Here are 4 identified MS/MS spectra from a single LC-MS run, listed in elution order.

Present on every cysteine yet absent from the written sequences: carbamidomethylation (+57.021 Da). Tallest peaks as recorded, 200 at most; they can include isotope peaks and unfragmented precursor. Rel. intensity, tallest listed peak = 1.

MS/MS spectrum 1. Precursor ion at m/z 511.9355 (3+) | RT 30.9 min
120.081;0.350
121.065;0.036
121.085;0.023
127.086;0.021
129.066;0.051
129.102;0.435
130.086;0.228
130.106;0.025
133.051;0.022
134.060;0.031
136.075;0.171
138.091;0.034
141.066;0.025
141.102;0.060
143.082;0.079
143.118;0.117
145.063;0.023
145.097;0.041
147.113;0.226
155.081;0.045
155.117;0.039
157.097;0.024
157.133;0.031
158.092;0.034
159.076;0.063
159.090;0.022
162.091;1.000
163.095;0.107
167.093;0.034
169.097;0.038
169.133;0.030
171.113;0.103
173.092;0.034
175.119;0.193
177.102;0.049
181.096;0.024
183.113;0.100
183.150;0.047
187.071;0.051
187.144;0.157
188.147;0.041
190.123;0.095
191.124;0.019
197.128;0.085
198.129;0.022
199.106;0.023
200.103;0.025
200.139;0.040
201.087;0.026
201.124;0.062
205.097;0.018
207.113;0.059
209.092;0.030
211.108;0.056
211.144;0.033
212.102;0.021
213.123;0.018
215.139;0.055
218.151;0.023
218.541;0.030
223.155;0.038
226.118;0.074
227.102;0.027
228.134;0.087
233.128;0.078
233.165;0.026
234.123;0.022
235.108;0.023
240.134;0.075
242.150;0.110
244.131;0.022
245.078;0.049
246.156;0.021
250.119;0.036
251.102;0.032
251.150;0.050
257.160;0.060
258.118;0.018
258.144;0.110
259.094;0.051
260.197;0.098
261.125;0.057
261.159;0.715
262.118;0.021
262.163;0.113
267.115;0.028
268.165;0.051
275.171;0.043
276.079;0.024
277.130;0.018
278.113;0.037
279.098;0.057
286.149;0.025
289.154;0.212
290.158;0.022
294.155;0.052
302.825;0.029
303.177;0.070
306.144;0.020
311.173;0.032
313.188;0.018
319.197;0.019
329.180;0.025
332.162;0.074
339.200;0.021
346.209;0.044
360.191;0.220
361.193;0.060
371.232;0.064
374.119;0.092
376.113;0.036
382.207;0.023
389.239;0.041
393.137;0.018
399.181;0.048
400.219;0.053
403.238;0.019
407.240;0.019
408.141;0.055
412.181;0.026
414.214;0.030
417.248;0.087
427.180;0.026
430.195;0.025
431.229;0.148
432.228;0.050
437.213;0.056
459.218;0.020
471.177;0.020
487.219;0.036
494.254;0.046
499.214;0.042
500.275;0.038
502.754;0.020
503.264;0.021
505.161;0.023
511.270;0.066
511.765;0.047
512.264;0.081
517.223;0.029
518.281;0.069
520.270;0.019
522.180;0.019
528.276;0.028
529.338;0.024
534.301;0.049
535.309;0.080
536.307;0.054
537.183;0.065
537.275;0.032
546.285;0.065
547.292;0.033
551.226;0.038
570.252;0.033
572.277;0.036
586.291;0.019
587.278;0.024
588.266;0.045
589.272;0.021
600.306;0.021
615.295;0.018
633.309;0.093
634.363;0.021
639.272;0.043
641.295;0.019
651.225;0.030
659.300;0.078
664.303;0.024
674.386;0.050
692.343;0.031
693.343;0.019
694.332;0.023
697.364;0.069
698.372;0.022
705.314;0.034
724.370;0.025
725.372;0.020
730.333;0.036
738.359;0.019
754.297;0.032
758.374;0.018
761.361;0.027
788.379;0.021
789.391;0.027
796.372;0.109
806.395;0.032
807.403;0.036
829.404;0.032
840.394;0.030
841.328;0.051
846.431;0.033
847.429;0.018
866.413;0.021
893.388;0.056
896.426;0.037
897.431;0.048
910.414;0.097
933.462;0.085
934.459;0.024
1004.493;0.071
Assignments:
- 129.10: y1-H2O+
- 130.09: y1-NH3+
- 130.11: y1-H2O+ isotope
- 136.08: immonium Y
- 138.09: y2++
- 147.11: y1+
- 242.15: internal AAV
- 257.16: y2-H2O+
- 258.14: y2-NH3+
- 261.16: a2+
- 262.16: a2+ isotope
- 275.17: y2+
- 289.15: b2+
- 290.16: b2+ isotope
- 306.14: internal YAA
- 313.19: internal AAVA
- 329.18: y3-NH3+
- 346.21: y3+
- 360.19: b3+
- 361.19: b3+ isotope
- 400.22: y4-NH3+
- 417.25: y4+
- 430.20: internal GDKE
- 431.23: b4+
- 432.23: b4+ isotope
- 502.75: y10++
- 528.28: y5-H2O+
- 546.29: y5+
- 547.29: y5+ isotope
- 586.29: b12-NH3++
- 674.39: y6+
- 829.40: y8-NH3+
- 846.43: y8+
- 847.43: y8+ isotope
- 933.46: y9+
- 934.46: y9+ isotope
- 1004.49: y10+
Interpretation: (+26.02)-VYAAVASGDKEAAQK, probability 0.90
Calculated monoisotopic mass: 1532.7835 Da; Bonds covered: 12 of 14

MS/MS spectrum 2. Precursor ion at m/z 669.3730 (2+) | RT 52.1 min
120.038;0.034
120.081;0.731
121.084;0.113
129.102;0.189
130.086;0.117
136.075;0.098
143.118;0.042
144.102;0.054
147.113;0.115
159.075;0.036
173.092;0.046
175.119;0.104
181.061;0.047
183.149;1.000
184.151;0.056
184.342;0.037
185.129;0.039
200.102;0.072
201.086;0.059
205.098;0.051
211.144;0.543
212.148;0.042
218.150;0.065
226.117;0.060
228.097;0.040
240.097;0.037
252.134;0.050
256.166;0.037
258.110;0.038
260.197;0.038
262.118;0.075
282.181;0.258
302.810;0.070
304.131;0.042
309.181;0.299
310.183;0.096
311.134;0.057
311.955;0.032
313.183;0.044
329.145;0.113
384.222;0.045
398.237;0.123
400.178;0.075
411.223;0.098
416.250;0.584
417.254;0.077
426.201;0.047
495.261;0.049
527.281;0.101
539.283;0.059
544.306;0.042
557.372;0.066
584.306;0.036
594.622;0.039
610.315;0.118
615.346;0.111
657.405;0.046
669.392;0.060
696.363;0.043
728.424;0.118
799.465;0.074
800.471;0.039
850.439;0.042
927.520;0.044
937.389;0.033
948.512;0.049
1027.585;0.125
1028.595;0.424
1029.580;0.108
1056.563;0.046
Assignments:
- 129.10: y1-H2O+
- 130.09: y1-NH3+
- 147.11: y1+
- 173.09: internal TA
- 183.15: a2+
- 184.15: a2+ isotope
- 185.13: internal LA
- 200.10: internal QA
- 201.09: internal AE
- 211.14: b2+
- 212.15: b2+ isotope
- 218.15: y2+
- 226.12: internal QP
- 240.10: internal EQ-H2O
- 256.17: internal ALA
- 258.11: internal EQ
- 282.18: b3+
- 311.13: internal AEQ-H2O
- 329.15: internal AEQ
- 384.22: internal QALA
- 398.24: y4-H2O+
- 411.22: b4+
- 416.25: y4+
- 417.25: y4+ isotope
- 527.28: y5-NH3+
- 539.28: b5+
- 544.31: y5+
- 610.32: b6+
- 615.35: y6+
- 728.42: y7+
- 799.47: y8+
- 800.47: y8+ isotope
- 927.52: y9+
- 1056.56: y10+
Interpretation: (+26.02)-ALAEQALAQPTAK, probability 0.90
Calculated monoisotopic mass: 1336.7351 Da; Bonds covered: 10 of 12

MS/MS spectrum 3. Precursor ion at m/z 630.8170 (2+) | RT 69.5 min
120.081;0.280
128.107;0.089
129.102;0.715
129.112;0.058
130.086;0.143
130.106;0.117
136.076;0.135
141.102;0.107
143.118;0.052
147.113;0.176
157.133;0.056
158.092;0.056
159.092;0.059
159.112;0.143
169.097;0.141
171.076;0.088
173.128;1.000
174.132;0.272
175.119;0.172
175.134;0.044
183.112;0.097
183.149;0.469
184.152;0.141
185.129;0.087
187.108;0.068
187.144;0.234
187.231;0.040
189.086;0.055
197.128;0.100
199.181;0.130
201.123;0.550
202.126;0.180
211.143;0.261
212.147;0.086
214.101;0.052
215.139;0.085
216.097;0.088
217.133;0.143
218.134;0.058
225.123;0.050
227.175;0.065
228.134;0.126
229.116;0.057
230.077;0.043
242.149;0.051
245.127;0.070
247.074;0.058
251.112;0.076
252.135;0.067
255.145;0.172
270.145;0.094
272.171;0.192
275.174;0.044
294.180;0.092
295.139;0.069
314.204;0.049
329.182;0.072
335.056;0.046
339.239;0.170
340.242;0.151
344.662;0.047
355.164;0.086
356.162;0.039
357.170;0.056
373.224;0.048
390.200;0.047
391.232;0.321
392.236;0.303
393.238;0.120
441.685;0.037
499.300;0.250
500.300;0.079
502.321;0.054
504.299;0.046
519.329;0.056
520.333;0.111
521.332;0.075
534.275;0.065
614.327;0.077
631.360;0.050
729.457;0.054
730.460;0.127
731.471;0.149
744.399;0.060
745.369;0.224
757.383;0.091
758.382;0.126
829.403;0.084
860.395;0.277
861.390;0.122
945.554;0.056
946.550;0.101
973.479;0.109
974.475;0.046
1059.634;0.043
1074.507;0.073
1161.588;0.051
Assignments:
- 158.09: y1-NH3+
- 159.11: a2+
- 169.10: b2-H2O+
- 175.12: y1+
- 187.11: b2+
- 255.15: y2-NH3+
- 270.15: b3-H2O+
- 272.17: y2+
- 499.30: y4+
- 500.30: y4+ isotope
- 614.33: y5+
- 745.37: y6+
- 860.40: y7+
- 973.48: y8+
- 974.48: y8+ isotope
Interpretation: VSTLDMN(+0.98)NLPR, probability 0.98
Calculated monoisotopic mass: 1259.6180 Da; Bonds covered: 8 of 10

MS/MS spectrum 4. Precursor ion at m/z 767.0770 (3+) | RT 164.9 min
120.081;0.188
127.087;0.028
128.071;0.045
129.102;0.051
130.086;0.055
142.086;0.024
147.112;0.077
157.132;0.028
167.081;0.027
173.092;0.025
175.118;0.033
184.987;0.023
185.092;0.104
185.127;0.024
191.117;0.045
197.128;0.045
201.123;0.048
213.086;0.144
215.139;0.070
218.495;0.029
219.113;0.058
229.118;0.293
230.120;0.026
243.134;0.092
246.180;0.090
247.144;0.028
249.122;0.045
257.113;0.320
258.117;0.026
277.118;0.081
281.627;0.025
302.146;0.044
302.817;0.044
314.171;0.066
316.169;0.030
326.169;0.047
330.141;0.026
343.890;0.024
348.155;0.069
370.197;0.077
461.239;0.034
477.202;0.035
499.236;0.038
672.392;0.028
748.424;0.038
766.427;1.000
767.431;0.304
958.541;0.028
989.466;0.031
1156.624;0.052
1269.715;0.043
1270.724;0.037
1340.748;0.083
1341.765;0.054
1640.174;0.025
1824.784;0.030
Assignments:
- 120.08: immonium F
- 128.07: b1+
- 129.10: y1-H2O+
- 130.09: y1-NH3+
- 147.11: y1+
- 157.13: internal IA-CO
- 185.13: internal IA
- 191.12: internal AF-CO
- 201.12: internal TV
- 215.14: internal EL-CO
- 219.11: internal AF
- 229.12: a2+
- 230.12: a2+ isotope
- 243.13: internal EL
- 246.18: y2+
- 249.12: internal FE-CO
- 257.11: b2+
- 258.12: b2+ isotope
- 277.12: internal FE
- 314.17: internal LEA
- 348.16: internal EAF
- 370.20: b3+
- 461.24: internal LEAF
- 499.24: b4+
- 672.39: y6+
- 1156.62: y10+
- 1269.72: y11+
- 1270.72: y11+ isotope
- 1340.75: y12+
Interpretation: (+26.02)-TELEAFEIALDNVRPTVEVK, probability 0.85; none of these, probability 0.15
Calculated monoisotopic mass: 2298.2107 Da; Bonds covered: 10 of 19

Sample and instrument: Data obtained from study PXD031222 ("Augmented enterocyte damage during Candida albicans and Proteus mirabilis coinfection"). Organisms in this study: Candida albicans and Proteus mirabilis HI4320. Experimental condition: strain: HI4320; medium: KBM cell culture medium; treatment: none (unconditioned medium); time: 5 h. The digestion used trypsin. Note that the instrument was Q Exactive HF.